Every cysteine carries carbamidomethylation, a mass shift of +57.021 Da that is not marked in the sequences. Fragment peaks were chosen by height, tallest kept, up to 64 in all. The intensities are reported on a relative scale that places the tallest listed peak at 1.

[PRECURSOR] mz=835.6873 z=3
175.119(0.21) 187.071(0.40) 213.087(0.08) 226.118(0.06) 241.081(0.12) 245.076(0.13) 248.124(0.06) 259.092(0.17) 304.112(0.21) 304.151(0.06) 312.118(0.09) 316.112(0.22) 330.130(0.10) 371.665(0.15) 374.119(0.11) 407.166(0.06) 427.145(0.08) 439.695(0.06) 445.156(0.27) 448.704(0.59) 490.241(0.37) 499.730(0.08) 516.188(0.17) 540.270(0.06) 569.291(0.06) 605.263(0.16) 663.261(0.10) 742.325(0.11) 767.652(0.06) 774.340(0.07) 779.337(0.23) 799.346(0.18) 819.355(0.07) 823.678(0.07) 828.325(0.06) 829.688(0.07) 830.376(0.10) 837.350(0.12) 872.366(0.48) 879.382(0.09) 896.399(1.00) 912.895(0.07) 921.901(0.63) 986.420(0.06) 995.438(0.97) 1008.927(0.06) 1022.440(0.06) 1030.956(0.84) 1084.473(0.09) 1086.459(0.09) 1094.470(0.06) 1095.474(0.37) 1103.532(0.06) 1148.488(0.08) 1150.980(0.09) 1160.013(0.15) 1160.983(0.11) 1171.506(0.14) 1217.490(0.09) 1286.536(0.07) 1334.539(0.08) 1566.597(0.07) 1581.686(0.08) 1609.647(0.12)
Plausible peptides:
- ADEEAFVADRDDSSTPGHDWER (prob. 0.99)
Modifications: none
Formula: C104H149N31O42
Calculated monoisotopic mass: 2504.0476 Da
Matched intensity: 85%
Backbone bonds with an ion: 17 of 21
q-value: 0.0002
Precursor neutral mass: 2504.040 Da
Order not shown by the fragments: A8-D9, R10-D11, S14-T15, W20-E21
Fragment assignments: 175.119 y1; 187.071 b2; 241.081 int. EE-H2O; 245.076 int. DE; 259.092 int. EE; 312.118 int. EEA-H2O; 316.112 b3; 330.130 int. EEA; 371.665 y5++; 374.119 int. DEE; 407.166 int. PGHD; 427.145 b4-H2O; 439.695 y7-H2O++; 445.156 b4; 448.704 y7++; 490.241 y3; 516.188 b5; 605.263 y4; 663.261 b6; 742.325 y5; 779.337 y13++; 799.346 y6; 828.325 y14-NH3++; 829.688 p-H2O+++; 872.366 y15++; 879.382 y7-NH3; 896.399 y7; 912.895 y16-H2O++; 921.901 y16++; 986.420 y17-H2O++; 995.438 y17++; 1022.440 y18-NH3++; 1030.956 y18++; 1084.473 y9; 1086.459 y19-H2O++; 1095.474 y19++; 1150.980 y20-H2O++; 1160.013 y20++; 1171.506 y10; 1217.490 y21++; 1286.536 y11; 1334.539 b12; 1609.647 b15

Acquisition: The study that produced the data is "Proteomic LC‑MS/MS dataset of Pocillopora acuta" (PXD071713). Taxonomy: Pocillopora acuta. Sample details: material: whole larvae (pool of 10); time: stage 4 settler. Proteolysis was carried out with trypsin. Recorded with HCD fragmentation (instrument: Q Exactive HF).